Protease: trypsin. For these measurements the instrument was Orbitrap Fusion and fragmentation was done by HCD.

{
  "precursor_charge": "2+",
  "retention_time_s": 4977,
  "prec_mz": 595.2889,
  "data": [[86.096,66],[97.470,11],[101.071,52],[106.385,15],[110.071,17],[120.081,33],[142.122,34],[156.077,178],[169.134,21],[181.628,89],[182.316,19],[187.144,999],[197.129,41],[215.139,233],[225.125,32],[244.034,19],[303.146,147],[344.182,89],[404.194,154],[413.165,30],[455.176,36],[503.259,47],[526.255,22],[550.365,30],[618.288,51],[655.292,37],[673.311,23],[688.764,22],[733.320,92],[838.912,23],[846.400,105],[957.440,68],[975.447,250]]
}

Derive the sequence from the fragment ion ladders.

At charge 2+, a precursor m/z of 595.2889 gives a neutral mass of 1188.563 Da.

y ladder (C-terminus first), start = water + proton (19.018):
y1 156.077: +137.059 = H
y2 303.146: +147.069 = F
y3 404.194: +101.048 = T
y4 503.259: +99.065 = V
y5 618.288: +115.029 = D
y6 733.320: +115.032 = D
y7 846.400: +113.080 = L/I
y8 975.447: +129.047 = E
Remaining mass between the last y ion and MH+: 214.12 = maybe L/I + T; order not shown

Take a proton (1.007) as the start and read the b series from the N-terminus:
b2 215.139: +214.132 = maybe L/I + T; order not shown
b3 344.182: +129.043 = E

Reading, N- to C-terminus: [214.132 Da]ELDDVTFH (unresolved stretches are given as masses). L = Leu or Ile.

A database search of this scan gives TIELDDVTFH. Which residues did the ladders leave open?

214.132: TI, 214.132 by calculation
Peptide mass: 1188.566 Da (calculated).

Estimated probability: 99%
Peak identities:
86.096,immonium L/I
110.071,immonium H
120.081,immonium F
156.077,y1+
187.144,a2+
197.129,b2-H2O+
215.139,b2+
303.146,y2+
344.182,b3+
404.194,y3+
503.259,y4+
618.288,y5+
733.320,y6+
846.400,y7+
957.440,y8-H2O+
975.447,y8+